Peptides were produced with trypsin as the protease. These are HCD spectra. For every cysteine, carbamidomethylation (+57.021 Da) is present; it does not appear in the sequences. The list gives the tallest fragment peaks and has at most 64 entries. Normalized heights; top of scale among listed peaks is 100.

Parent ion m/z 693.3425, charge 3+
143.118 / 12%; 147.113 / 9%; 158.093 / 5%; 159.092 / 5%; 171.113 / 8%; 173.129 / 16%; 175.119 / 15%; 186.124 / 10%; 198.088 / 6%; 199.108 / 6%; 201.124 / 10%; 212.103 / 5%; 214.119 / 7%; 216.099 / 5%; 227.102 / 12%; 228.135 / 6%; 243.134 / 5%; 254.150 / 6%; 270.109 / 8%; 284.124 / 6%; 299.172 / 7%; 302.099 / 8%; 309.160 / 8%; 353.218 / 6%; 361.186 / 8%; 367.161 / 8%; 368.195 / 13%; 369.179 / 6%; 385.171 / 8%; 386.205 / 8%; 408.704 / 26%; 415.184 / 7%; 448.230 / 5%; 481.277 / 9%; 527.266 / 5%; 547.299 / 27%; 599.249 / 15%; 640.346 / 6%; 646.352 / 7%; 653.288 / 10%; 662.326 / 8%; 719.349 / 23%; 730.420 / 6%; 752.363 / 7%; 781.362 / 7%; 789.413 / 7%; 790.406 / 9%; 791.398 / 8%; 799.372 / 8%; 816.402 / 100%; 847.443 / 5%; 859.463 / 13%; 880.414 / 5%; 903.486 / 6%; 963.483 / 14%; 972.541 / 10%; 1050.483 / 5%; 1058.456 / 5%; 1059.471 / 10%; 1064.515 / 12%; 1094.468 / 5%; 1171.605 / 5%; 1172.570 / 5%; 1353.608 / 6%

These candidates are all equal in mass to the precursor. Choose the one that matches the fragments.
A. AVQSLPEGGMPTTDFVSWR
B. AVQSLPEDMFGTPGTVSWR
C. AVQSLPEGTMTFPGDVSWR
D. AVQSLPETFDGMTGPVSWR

C, AVQSLPEGTMTFPGDVSWR. b and y ions matched: 7 for A, 8 for B, 11 for C and 7 for D.

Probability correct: 99%
Fragment assignments: a2 143.118; y1-NH3 158.093; imm W 159.092; b2 171.113; int SL-CO 173.129; y1 175.119; int QS-H2O 198.088; int PE-CO 199.108; int SL 201.124; int QS 216.099; int PE 227.102; int VQ 228.135; int PGD 270.109; int PEG 284.124; b3 299.172; b4-H2O 368.195; b4-NH3 369.179; int PEGT 385.171; b4 386.205; y7++ 408.704; y3 448.230; b5-H2O 481.277; y4 547.299; y5 662.326; y6 719.349; y14-H2O++ 781.362; y7-NH3 799.372; y7 816.402; y9 1064.515